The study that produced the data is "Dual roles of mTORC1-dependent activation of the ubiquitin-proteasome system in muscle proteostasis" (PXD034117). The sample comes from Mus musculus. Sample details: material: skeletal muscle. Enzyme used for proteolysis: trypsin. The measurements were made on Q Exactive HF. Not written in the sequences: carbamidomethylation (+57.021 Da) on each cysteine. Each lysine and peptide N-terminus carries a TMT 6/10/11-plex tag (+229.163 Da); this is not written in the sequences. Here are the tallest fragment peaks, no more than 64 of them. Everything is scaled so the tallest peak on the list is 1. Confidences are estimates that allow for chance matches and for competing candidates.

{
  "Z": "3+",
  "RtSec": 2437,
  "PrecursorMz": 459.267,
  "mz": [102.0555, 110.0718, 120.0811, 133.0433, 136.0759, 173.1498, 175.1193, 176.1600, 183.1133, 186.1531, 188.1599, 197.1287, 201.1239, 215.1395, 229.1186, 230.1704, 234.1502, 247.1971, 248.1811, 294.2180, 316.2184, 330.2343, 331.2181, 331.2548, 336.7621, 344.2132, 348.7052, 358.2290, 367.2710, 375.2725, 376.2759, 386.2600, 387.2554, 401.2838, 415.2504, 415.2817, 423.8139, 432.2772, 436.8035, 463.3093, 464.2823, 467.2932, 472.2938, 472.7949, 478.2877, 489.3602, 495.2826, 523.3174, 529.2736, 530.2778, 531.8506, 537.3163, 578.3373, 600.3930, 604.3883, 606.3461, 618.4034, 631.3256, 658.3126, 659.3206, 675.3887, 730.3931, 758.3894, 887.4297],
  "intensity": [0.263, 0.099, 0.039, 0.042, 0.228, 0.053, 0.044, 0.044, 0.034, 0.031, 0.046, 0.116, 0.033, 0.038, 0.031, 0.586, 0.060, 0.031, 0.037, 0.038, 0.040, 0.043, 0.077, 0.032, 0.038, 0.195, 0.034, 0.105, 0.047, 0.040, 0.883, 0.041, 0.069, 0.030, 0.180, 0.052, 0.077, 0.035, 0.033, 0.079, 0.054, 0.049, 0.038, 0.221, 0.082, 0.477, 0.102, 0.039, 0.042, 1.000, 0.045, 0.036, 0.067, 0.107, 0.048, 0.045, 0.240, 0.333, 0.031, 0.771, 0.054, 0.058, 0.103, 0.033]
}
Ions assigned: {"y1": 376.2759, "y2": 489.3602, "y3": 618.4034, "b1": 344.2132, "b2": 415.2504, "b3": 530.2778, "b4": 659.3206, "b5": 758.3894, "b6": 887.4297, "y3-18": 600.3930, "a1": 316.2184, "a2": 387.2554, "a4": 631.3256, "a5": 730.3931, "internal-EV-28": 201.1239, "internal-EV": 229.1186, "immonium E": 102.0555, "whole tag": 230.1704}
Sequences that fit: {"NADEVELK": "99%"}
Modified residues: only the fixed ones | Formula: C54[13C]8H104N12[15N]2O20 | Theoretical neutral mass: 1374.7760 Da | Intensity explained: 67% | Protein: Collagen alpha-1(XII) chain (Col12a1, Q60847) | Residues: 1337-1344 | Neutral mass: 1374.779 Da